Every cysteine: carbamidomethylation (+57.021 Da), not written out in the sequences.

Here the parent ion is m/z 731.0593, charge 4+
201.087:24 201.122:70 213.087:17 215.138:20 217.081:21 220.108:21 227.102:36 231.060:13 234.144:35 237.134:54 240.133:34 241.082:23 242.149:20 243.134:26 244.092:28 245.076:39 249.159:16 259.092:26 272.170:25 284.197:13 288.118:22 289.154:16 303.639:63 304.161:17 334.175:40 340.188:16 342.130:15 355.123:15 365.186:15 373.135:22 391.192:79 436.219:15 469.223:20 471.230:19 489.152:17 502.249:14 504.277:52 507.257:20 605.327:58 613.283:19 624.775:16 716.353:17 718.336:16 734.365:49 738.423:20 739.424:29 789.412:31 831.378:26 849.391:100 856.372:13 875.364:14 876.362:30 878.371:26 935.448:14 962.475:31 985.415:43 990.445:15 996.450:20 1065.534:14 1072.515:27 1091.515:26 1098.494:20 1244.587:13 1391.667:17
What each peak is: 304.161: y2 +ER | 391.192: y3 +S | 504.277: y4 +L | 605.327: y5 +T | 734.365: y6 +E | 849.391: y7 +D | 962.475: y8 +L | 1091.515: y9 +E | 244.092: b3 +GDA | 373.135: b4 +E | 856.372: b8 | 985.415: b9 +E | 1098.494: b10 +L | 716.353: y6-18 | 831.378: y7-18 | 355.123: b4-18
Likeliest peptide: GDAEKPEEELEEDDDEELDETLSER [confident]
Theoretical neutral mass: 2920.2105 Da
Precursor mass error: -0.8 ppm
Matched intensity: 34%
Cleavages seen: 13 of 24
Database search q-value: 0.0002
Protein: Mitochondrial import receptor subunit TOM22 homolog (TOMM22, Q9NS69)
Protein's organism: Homo sapiens

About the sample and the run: The study covers Caenorhabditis elegans and Homo sapiens. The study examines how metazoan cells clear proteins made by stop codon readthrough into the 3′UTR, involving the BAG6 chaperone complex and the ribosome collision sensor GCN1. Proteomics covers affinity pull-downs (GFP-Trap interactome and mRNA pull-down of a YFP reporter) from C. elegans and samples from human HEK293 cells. The proteins were cleaved with trypsin. The instrument was Q Exactive HF, and the fragmentation method was HCD.